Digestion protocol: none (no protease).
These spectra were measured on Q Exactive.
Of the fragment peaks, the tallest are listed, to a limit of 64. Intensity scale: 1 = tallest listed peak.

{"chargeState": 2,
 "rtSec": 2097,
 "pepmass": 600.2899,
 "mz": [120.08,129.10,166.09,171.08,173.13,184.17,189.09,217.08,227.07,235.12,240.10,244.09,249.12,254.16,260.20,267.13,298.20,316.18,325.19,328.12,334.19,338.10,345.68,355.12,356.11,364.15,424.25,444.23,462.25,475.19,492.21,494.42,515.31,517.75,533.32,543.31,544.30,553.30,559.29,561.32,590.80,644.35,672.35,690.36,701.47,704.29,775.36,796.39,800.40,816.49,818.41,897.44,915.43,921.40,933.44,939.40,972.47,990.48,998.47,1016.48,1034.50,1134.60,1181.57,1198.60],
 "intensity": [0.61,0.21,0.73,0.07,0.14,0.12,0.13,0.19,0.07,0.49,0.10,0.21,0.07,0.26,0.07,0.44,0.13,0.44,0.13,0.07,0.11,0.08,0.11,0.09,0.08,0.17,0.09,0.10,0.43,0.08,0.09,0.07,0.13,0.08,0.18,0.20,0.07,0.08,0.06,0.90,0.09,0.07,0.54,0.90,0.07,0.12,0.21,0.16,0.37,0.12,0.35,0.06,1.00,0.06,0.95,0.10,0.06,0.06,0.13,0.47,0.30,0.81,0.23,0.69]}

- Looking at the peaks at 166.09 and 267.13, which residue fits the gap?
  With a residue mass of 101.05, threonine (T) matches the gap of 101.04.

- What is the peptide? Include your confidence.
  HPVQVEQDTF
Match probability: 99%

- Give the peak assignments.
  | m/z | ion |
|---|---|
| 166.09 | y1 |
| 267.13 | y2 |
| 235.12 | b2 |
| 334.19 | b3 |
| 462.25 | b4 |
| 561.32 | b5 |
| 690.36 | b6 |
| 345.68 | b6++ |
| 818.41 | b7 |
| 933.44 | b8 |
| 1034.50 | b9 |
| 517.75 | b9++ |
| 249.12 | y2-H2O |
| 364.15 | y3-H2O |
| 492.21 | y4-H2O |
| 316.18 | b3-H2O |
| 444.23 | b4-H2O |
| 543.31 | b5-H2O |
| 672.35 | b6-H2O |
| 800.40 | b7-H2O |
| 915.43 | b8-H2O |
| 1016.48 | b9-H2O |
| 533.32 | a5 |
| 189.09 | internal DT-CO |
| 217.08 | internal DT |
| 244.09 | internal QD |
| 325.19 | internal PVQ |
| 424.25 | internal PVQV |
| 553.30 | internal PVQVE |
| 120.08 | imm. F |

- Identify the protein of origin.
  BTB/POZ domain-containing protein 6 (BTBD6, Q96KE9), residues 473 to 482.

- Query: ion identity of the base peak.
  m/z: 915.43 | Ion: b8-H2O | Description: the first 8 residues (HPVQVEQD), charge 1+ after loss of water

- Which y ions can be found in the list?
  y1 and y2.

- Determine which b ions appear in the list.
  b2, b3, b4, b5, b6, b7, b8 and b9.